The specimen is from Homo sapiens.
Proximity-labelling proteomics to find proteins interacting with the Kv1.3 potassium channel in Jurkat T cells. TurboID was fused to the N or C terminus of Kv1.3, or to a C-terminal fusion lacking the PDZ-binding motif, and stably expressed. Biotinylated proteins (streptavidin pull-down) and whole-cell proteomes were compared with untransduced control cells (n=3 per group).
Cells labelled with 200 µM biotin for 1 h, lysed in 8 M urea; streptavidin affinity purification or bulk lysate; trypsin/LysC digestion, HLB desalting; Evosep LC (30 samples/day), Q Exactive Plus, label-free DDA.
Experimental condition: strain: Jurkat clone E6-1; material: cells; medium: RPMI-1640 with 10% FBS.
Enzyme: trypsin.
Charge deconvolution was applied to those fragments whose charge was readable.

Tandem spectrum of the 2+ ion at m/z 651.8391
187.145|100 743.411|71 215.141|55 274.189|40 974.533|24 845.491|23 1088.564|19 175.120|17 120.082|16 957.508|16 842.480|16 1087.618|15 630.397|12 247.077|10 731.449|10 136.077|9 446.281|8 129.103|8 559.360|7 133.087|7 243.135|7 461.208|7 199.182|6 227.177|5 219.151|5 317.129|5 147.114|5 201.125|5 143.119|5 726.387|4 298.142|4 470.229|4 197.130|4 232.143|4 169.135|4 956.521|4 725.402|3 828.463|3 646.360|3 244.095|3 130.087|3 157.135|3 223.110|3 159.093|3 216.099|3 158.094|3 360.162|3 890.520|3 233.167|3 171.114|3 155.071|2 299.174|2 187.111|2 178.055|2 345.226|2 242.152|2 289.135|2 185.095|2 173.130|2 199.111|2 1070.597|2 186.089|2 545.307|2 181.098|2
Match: TLMDVPTVGDVR
How sure: 99%
Molecular formula: C55H95N15O19S; Calculated monoisotopic mass: 1301.6649 Da; Error: -1.0 ppm; Matched intensity: 59%; Cleavages seen: 8 of 11; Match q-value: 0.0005; Source protein: Serine/threonine-protein kinase Nek1 (NEK1, Q96PY6); Protein's organism: Homo sapiens
Assignments:
- 187.145: a2
- 743.411: y7
- 215.141: b2
- 274.189: y2
- 175.120: y1
- 957.508: y9
- 842.480: y8
- 247.077: int. MD
- 461.208: b4
- 201.125: int. TV
- 726.387: y7-17
- 470.229: int. PTVGD
- 197.130: b2-18
- 725.402: y7-18
- 646.360: y6
- 158.094: y1-17
- 360.162: int. LMD
- 171.114: int. PT-28
- 173.130: int. TV-28
- 199.111: int. PT
- 545.307: y5
- 181.098: int. PT-18